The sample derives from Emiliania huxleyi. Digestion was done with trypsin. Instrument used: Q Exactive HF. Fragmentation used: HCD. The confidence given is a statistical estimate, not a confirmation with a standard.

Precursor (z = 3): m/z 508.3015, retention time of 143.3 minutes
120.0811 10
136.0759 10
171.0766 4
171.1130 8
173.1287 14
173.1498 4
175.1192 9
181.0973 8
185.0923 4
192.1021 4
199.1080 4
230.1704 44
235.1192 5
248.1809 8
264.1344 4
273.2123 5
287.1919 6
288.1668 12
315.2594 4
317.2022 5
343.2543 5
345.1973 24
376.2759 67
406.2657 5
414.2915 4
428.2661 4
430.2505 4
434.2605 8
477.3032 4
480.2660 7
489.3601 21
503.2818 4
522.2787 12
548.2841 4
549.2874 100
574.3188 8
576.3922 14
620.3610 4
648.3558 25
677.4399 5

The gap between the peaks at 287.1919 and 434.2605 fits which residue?
They sit 147.0686 apart, and that matches phenylalanine (F) (residue mass 147.0684).

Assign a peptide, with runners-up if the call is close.
(+229.16)-GFDVPTTSIK(+229.16)
Match probability: 99%

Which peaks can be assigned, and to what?
  120.0811 imm. F
  171.1130 internal PT-CO
  181.0973 internal PT-H2O
  199.1080 internal PT
  230.1704 intact tag
  287.1919 b1
  376.2759 y1
  406.2657 a2
  434.2605 b2
  489.3601 y2
  549.2874 b3
  576.3922 y3
  620.3610 a4
  648.3558 b4
  677.4399 y4